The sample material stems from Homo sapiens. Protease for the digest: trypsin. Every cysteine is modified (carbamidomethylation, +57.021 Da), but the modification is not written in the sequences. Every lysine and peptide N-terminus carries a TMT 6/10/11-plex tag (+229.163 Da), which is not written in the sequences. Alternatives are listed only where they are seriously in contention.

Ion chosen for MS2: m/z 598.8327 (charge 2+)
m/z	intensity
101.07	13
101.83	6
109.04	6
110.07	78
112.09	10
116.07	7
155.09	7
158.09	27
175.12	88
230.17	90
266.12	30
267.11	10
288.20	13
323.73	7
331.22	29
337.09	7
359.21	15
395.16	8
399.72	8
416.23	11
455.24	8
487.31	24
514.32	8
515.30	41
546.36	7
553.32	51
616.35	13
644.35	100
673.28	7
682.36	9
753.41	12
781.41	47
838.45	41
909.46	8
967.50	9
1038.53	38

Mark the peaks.
175.12 = y1, 288.20 = y2, 553.32 = y4, 682.36 = y5, 838.45 = y7, 359.21 = b1, 416.23 = b2, 515.30 = b3, 644.35 = b4, 781.41 = b5, 909.46 = b6, 455.24 = b6^2+, 158.09 = y1-NH3, 331.22 = a1, 487.31 = a3, 616.35 = a4, 753.41 = a5, 266.12 = int. HQ, 267.11 = int. EH, 395.16 = int. EHQ, 101.07 = Imm-Q, 110.07 = Imm-H, 112.09 = Imm-R-NH3, 230.17 = cleaved tag

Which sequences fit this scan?
EGVEHQLR
Conf.: 99%